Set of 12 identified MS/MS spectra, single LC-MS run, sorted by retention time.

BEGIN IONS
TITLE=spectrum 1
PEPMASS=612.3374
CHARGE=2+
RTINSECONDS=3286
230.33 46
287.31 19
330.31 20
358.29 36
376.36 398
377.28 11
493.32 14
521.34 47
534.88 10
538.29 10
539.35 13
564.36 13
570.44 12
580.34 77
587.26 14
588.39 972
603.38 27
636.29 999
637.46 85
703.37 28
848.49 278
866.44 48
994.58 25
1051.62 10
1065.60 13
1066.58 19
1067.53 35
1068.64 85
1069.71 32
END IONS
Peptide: [+229.1629]-GAYDPDK[+229.1629] (very high)
Share of listed intensity explained: 86%; Taxon: Paratrimastix pyriformis; Neutral mass: 1222.660 Da; Residues whose order the peaks leave open: G1-A2, P5-D6
Peaks accounted for: y1 376.36 | y3 588.39 | y4 703.37 | y5 866.44 | b3 521.34 | b4 636.29 | a2 330.31 | a3 493.32 | b6 or y5-18 848.49 | prec-18(2+) 603.38 | y1 M+1 377.28 | b4 M+1 637.46

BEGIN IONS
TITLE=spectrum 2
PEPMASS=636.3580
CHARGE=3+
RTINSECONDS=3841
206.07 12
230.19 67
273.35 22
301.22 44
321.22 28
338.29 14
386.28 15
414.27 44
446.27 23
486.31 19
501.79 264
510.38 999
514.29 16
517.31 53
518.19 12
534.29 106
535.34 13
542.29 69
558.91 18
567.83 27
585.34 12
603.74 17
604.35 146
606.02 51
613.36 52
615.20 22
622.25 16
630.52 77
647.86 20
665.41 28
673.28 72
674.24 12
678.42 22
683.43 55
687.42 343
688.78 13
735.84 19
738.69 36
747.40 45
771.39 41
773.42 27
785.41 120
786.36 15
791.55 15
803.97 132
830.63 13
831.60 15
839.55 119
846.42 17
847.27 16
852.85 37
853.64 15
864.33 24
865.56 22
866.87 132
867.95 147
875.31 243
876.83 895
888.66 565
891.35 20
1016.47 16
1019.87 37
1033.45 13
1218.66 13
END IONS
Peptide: [+229.1629]-ALQAC[+57.0215]DQK[+229.1629]PVYR (very high)
Share of listed intensity explained: 48%; Taxon: Paratrimastix pyriformis; Neutral mass: 1906.052 Da; Residues whose order the peaks leave open: P9-V10
Peaks accounted for: y4 534.29 | y5(2+) 446.27 | y6(2+) 510.38 | y7(2+) 567.83 | y9(2+) 683.43 | y10(2+) 747.40 | y11(2+) 803.97 | b1 301.22 | b2 414.27 | b3 542.29 | b4 613.36 | b5 773.42 | b7 1016.47 | b8(2+) 687.42 | b10(2+) 785.41 | b11(2+) 866.87 | y2-17 321.22 | y4-17 517.31 | b8-18(2+) 678.42 | y6-17(2+) or y6-18(2+) 501.79 | prec-18(3+) 630.52 | y4-17 M+1 518.19 | y4 M+1 535.34

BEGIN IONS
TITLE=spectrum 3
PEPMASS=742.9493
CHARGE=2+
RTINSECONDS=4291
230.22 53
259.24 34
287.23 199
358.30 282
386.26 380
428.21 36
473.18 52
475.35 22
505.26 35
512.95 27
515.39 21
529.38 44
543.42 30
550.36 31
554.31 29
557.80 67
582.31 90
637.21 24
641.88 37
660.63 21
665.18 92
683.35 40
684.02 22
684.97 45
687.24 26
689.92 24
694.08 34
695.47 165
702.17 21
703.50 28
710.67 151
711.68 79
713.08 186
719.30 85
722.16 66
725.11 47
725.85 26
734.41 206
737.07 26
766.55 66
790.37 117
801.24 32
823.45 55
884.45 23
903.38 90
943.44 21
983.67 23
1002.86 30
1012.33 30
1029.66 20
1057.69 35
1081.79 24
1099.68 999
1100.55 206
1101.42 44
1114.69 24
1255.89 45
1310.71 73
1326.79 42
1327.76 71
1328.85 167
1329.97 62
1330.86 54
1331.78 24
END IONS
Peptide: [+229.1629]-GVPVLAGPHGPVR (very high)
Share of listed intensity explained: 57%; Taxon: Paratrimastix pyriformis; Neutral mass: 1483.884 Da; Residues whose order the peaks leave open: P3-V4, P8-H9, P11-V12
Peaks accounted for: y4 428.21 | y7 719.30 | y8 790.37 | y9 903.38 | y11 1099.68 | y11(2+) 550.36 | b1 287.23 | b2 386.26 | b4 582.31 | b5 695.47 | b6 766.55 | b7 823.45 | b9 1057.69 | b10 1114.69 | b12 1310.71 | a1 259.24 | a2 358.30 | a4 554.31 | a9 1029.66 | y11 M+1 1100.55

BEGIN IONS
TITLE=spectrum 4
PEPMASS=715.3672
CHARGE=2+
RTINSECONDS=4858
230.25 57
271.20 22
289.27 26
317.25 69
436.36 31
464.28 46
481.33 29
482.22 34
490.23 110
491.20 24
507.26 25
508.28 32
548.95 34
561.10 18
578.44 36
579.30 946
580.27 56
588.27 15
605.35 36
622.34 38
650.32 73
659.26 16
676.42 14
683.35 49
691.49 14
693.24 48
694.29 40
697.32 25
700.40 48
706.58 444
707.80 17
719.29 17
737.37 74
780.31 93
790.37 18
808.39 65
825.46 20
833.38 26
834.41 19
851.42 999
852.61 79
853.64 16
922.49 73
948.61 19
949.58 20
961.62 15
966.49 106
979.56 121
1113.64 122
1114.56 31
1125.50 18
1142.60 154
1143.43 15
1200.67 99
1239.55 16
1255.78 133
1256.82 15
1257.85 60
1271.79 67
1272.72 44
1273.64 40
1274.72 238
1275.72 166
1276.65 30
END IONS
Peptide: [+229.1629]-SFDASANGYIR (very high)
Share of listed intensity explained: 74%; Taxon: Paratrimastix pyriformis; Neutral mass: 1428.720 Da; Residues whose order the peaks leave open: none
Peaks accounted for: y4 508.28 | y6 693.24 | y7 780.31 | y8 851.42 | y9 966.49 | y10 1113.64 | b1 317.25 | b2 464.28 | b3 579.30 | b4 650.32 | b5 737.37 | b6 808.39 | b7 922.49 | b8 979.56 | b9 1142.60 | b10 1255.78 | y2-17 271.20 | y4-18 490.23 | y5-17 605.35 | y8-18 833.38 | b6-18 790.37 | b9-17 1125.50 | a1 289.27 | a2 436.36 | prec-18(2+) 706.58 | b3 M+1 580.27 | y8 M+1 852.61 | b9 M+1 1143.43 | b10 M+1 1256.82

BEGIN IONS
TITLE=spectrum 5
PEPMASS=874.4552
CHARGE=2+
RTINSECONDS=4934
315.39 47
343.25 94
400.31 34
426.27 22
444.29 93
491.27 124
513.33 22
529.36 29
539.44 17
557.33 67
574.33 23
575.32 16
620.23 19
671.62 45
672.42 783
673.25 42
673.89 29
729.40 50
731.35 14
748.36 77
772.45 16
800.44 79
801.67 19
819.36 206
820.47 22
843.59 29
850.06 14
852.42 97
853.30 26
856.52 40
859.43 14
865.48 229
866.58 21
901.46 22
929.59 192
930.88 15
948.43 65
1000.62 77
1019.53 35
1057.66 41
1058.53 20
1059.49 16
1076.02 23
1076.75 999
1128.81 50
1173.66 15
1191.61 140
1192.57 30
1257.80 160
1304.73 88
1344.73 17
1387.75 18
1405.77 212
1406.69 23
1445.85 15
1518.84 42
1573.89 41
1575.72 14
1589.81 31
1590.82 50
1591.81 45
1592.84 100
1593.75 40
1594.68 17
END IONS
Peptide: [+229.1629]-LTLDGAEAGAESTQR (very high)
Share of listed intensity explained: 81%; Taxon: Paratrimastix pyriformis; Neutral mass: 1746.896 Da; Residues whose order the peaks leave open: T13-Q14
Peaks accounted for: y4 491.27 | y5 620.23 | y7 748.36 | y8 819.36 | y9 948.43 | y10 1019.53 | y11 1076.75 | y12 1191.61 | y13 1304.73 | y14 1405.77 | b1 343.25 | b2 444.29 | b3 557.33 | b4 672.42 | b5 729.40 | b6 800.44 | b7 929.59 | b8 1000.62 | b9 1057.66 | b10 1128.81 | b11 1257.80 | b12 1344.73 | b14 1573.89 | b2-18 426.27 | a1 315.39 | a3 529.36 | a7 901.46 | prec-18(2+) 865.48 | y8 M+1 820.47 | y12 M+1 1192.57 | y14 M+1 1406.69

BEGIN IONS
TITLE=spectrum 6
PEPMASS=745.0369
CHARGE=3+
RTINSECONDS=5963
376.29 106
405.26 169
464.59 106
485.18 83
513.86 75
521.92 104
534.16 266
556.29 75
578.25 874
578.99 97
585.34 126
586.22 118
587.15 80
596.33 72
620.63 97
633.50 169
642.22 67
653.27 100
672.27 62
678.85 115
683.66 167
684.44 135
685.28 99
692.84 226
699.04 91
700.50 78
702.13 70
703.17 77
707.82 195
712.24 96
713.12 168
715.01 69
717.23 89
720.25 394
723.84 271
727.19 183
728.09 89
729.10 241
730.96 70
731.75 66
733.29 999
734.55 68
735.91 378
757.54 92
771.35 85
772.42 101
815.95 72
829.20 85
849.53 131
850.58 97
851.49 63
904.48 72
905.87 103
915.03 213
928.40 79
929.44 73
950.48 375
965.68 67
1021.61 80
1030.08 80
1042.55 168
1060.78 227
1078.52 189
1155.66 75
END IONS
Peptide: [+229.1629]-ALAAENENLQTEWETER (very high)
Share of listed intensity explained: 40%; Taxon: Paratrimastix pyriformis; Neutral mass: 2232.089 Da; Residues whose order the peaks leave open: A1-A4, E5-E7
Peaks accounted for: y3 405.26 | y4 534.16 | y5 720.25 | y6 849.53 | y7 950.48 | y8 1078.52 | y9(2+) 596.33 | y10(2+) 653.27 | b4 556.29 | b7 928.40 | b8 1042.55 | b8(2+) 521.92 | b9 1155.66 | b9(2+) 578.25 | b11(2+) 692.84 | b12(2+) 757.54 | b14(2+) 915.03 | b15(2+) 965.68 | b16(2+) 1030.08 | b10-18(2+) 633.50

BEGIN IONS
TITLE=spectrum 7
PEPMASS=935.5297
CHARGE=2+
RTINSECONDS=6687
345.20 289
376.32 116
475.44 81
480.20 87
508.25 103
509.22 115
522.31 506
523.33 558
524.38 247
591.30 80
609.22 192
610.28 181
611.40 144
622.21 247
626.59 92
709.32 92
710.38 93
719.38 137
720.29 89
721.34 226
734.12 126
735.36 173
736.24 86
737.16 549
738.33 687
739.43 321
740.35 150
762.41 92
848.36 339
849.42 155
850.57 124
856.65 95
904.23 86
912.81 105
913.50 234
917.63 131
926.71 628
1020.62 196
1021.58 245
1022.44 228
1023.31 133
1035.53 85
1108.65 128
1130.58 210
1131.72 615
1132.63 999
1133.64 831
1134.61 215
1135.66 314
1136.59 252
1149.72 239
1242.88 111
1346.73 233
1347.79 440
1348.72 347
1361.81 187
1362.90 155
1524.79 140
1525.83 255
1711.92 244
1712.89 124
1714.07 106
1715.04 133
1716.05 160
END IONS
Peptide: [+229.1629]-SSFAVC[+57.0215]NLSTVVK[+229.1629] (very high)
Share of listed intensity explained: 16%; Taxon: Paratrimastix pyriformis; Neutral mass: 1869.045 Da; Residues whose order the peaks leave open: S1-S2, F3-A4, C6-L8, S9-V11
Peaks accounted for: y1 376.32 | y2 475.44 | y5 762.41 | y8 1149.72 | y11(2+) 734.12 | b4 622.21 | b5 721.34 | b8 1108.65 | a3 523.33 | prec-18(2+) 926.71

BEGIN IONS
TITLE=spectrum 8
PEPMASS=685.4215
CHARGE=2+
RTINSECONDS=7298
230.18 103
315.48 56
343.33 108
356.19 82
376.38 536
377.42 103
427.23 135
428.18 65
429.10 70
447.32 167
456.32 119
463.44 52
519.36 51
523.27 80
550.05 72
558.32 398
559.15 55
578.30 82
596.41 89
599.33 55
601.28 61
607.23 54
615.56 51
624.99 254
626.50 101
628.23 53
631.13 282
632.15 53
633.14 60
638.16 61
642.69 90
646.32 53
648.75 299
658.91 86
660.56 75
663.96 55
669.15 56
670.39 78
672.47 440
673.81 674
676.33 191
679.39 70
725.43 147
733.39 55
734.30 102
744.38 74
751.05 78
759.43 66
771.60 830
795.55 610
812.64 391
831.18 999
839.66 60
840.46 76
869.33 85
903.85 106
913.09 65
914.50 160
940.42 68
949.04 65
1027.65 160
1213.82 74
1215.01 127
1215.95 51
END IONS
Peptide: [+229.1629]-LLGLADGALAAR (very high)
Share of listed intensity explained: 28%; Taxon: Paratrimastix pyriformis; Neutral mass: 1368.828 Da; Residues whose order the peaks leave open: G3-L4, L9-R12
Peaks accounted for: y6 558.32 | y7 673.81 | y8 744.38 | y10 914.50 | y11 1027.65 | b1 343.33 | b2 456.32 | b4 626.50 | b6 812.64 | b7 869.33 | b8 940.42 | y9-18 839.66 | y9-17 840.46 | b5-18 679.39 | a1 315.48 | prec-18(2+) 676.33 | y6 M+1 559.15

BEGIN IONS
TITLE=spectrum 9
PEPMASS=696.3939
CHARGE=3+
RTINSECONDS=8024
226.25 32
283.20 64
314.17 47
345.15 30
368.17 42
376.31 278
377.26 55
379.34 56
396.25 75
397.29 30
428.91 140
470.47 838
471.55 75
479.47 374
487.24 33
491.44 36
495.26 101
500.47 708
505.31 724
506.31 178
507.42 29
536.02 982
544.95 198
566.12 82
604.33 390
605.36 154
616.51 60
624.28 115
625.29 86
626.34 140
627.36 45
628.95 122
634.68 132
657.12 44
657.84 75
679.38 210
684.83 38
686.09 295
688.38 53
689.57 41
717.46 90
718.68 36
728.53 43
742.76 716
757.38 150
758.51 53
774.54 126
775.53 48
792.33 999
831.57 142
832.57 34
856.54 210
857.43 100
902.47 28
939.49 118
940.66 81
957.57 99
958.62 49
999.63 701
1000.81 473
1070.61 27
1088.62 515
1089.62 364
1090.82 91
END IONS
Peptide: [+229.1629]-DPALMVTMPAGGLVEK[+229.1629] (very high)
Share of listed intensity explained: 82%; Taxon: Paratrimastix pyriformis; Neutral mass: 2086.160 Da; Residues whose order the peaks leave open: P2-L4
Peaks accounted for: y1 376.31 | y2 505.31 | y3 604.33 | y4 717.46 | y5 774.54 | y6 831.57 | y7 902.47 | y8 999.63 | y8(2+) 500.47 | y9(2+) 566.12 | y10(2+) 616.51 | b1 345.15 | b4 626.34 | b5 757.38 | b6 856.54 | b6(2+) 428.91 | b7 957.57 | b7(2+) 479.47 | b8 1088.62 | b8(2+) 544.95 | b10(2+) 628.95 | b12(2+) 686.09 | b13(2+) 742.76 | b14(2+) 792.33 | y2-18 487.24 | y8-18(2+) 491.44 | b3-18 495.26 | b7-18 939.49 | b8-18 1070.61 | b8-18(2+) 536.02 | y1 M+1 377.26 | y2 M+1 506.31 | y3 M+1 605.36 | b4 M+1 627.36 | b5 M+1 758.51 | y5 M+1 775.53 | y6 M+1 832.57 | b6 M+1 857.43 | b7-18 M+1 940.66 | b7 M+1 958.62 | y8 M+1 1000.81 | b8 M+1 1089.62

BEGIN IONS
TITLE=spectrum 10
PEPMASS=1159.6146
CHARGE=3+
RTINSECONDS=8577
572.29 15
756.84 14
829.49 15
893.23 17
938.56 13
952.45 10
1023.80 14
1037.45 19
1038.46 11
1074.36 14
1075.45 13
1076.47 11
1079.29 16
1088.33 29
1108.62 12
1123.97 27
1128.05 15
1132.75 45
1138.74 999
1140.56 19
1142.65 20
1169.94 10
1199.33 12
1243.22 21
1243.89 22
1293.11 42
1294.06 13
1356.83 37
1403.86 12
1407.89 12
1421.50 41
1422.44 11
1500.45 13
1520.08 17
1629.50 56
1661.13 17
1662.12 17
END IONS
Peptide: [+229.1629]-GQTWGGSLIRPEATGYGLTYFVQEM[+15.9949]LK[+229.1629] (high)
Share of listed intensity explained: 8%; Neutral mass: 3475.822 Da; Residues whose order the peaks leave open: G1-F21, M25-K27
Peaks accounted for: b21(2+) 1243.22 | b22(2+) 1293.11 | b23(2+) 1356.83 | b24(2+) 1421.50

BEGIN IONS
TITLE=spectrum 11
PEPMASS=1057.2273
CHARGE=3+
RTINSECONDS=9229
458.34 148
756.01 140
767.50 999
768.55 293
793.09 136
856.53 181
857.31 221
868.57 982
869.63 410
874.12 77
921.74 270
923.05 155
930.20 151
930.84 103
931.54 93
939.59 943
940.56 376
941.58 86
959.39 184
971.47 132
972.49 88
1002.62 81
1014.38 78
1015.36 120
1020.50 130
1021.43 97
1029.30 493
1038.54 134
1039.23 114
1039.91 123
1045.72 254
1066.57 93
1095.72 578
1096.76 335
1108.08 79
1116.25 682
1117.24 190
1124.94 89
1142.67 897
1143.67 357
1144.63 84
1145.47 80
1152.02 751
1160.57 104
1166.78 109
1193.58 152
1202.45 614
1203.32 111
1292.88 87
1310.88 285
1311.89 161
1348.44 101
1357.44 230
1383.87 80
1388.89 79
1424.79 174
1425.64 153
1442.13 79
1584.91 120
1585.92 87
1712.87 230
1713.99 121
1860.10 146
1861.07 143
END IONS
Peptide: [+229.1629]-AINNLTDGNPANC[+57.0215]GAFGSAGVATPLVGLLR (very high)
Share of listed intensity explained: 77%; Taxon: Paratrimastix pyriformis; Neutral mass: 3168.660 Da; Residues whose order the peaks leave open: A1-T6, G8-N9, P10-A11, G14-A15, P24-V26, G27-L28, L29-R30
Peaks accounted for: y4 458.34 | y7 767.50 | y8 868.57 | y9 939.59 | y11 1095.72 | y12 1166.78 | y14 1310.88 | y19 1860.10 | y21(2+) 1014.38 | b6 856.53 | b7 971.47 | b9 1142.67 | b12 1424.79 | b13 1584.91 | b15 1712.87 | b15(2+) 857.31 | b17(2+) 959.39 | b18(2+) 1002.62 | b20(2+) 1066.57 | b21(2+) 1116.25 | b22(2+) 1152.02 | b23(2+) 1202.45 | b28(2+) 1442.13 | y16-18(2+) 756.01 | b19-18(2+) 1029.30 | y19(2+) or b16(2+) 930.84 | y7 M+1 768.55 | y8 M+1 869.63 | y9 M+1 940.56 | b7 M+1 972.49 | y11 M+1 1096.76 | b9 M+1 1143.67 | y14 M+1 1311.89 | b12 M+1 1425.64 | b15 M+1 1713.99 | y19 M+1 1861.07

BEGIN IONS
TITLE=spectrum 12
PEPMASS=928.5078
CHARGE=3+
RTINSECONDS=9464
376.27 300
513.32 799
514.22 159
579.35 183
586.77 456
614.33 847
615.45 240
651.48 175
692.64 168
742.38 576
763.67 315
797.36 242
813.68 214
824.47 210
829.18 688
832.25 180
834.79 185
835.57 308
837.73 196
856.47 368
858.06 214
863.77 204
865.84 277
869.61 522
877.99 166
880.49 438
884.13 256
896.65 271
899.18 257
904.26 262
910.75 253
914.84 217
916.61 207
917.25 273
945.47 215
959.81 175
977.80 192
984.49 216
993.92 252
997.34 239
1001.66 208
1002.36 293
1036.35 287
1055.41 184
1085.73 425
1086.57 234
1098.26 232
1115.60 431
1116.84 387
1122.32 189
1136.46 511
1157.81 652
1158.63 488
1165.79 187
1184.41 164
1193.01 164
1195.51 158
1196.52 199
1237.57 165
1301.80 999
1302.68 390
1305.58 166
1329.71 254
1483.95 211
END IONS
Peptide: [+229.1629]-ETLETAAGLGEPDLPSFLVTPIQR (high)
Share of listed intensity explained: 43%; Taxon: Paratrimastix pyriformis; Neutral mass: 2782.502 Da; Residues whose order the peaks leave open: E1-A7, G10-E11, P12-L14, P15-L18, P21-Q23
Peaks accounted for: y4 513.32 | y5 614.33 | y10 1157.81 | y10(2+) 579.35 | y13(2+) 742.38 | y15(2+) 834.79 | b7 945.47 | b8 1002.36 | b9 1115.60 | b11 1301.80 | b18(2+) 1036.35 | b19(2+) 1085.73 | b20(2+) 1136.46 | b23(2+) 1305.58 | b6-18 856.47 | b8-18 984.49 | y4 M+1 514.22 | y5 M+1 615.45 | y10 M+1 1158.63 | b11 M+1 1302.68

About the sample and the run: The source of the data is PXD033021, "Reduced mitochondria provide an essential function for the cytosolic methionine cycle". The sample was prepared from Paratrimastix pyriformis. Recorded for this sample: material: cells; tmt channels: differential centrifugation subcellular fractions (LOPIT). Proteolysis: trypsin. Measured on Orbitrap Fusion (CID). The fragment scans are low resolution (about ±0.5 m/z).